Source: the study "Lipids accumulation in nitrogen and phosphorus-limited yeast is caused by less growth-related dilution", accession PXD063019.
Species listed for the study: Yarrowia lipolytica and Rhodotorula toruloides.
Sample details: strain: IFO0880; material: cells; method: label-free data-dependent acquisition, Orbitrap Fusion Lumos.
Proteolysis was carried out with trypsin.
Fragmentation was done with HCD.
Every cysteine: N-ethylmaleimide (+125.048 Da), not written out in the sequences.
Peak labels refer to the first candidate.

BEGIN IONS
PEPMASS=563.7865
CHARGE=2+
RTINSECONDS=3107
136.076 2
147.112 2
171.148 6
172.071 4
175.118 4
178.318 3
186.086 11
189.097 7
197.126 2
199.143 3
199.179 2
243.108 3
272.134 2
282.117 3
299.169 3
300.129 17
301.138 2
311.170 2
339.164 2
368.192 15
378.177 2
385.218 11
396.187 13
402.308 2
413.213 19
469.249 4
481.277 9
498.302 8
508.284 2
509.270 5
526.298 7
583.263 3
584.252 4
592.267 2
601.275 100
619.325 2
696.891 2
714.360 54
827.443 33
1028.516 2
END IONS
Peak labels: [(175.118, "y1 +R"), (601.275, "y4 +PTC"), (714.360, "y5 +I"), (827.443, "y6 +I"), (172.071, "b3 +GGG"), (300.129, "b4 +Q"), (413.213, "b5 +I"), (526.298, "b6 +I"), (583.263, "y4-H2O"), (584.252, "y4-NH3"), (469.249, "y7-H2O²⁺"), (282.117, "b4-H2O"), (396.187, "b5-NH3"), (508.284, "b6-H2O"), (509.270, "b6-NH3"), (272.134, "a4"), (385.218, "a5"), (498.302, "a6"), (186.086, "internal-GQ"), (243.108, "internal-GGQ"), (299.169, "internal-GQI")]
Possible identities:
- GGGQIIPTCR, near certain
Chemical formula: C47H79N15O15S
Monoisotopic mass: 1125.5601 Da
Matched intensity: 82%
Backbone bonds with an ion: 5 of 9
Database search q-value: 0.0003
Residues whose order the peaks leave open: P7-C9